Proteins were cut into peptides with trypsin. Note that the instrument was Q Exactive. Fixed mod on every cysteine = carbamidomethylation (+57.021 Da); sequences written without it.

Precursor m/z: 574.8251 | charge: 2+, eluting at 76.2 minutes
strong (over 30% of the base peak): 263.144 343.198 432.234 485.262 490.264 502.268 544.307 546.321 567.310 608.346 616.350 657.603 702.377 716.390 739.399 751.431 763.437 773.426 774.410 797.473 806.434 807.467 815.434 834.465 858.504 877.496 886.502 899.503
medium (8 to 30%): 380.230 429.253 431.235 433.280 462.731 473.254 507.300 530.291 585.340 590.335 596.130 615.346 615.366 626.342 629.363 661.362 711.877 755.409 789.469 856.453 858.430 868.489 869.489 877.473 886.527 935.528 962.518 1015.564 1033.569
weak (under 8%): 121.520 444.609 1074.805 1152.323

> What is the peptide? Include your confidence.
TVAAPSVFIFP - high, 99%

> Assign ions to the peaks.
263.144  y2
806.434  y7
877.473  y8
343.198  b4
626.342  b7
773.426  b8
886.502  b9
1033.569  b10
608.346  b7-18
755.409  b8-18
868.489  b9-18
1015.564  b10-18
858.504  a9

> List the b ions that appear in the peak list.
b4, b7, b8, b9 and b10.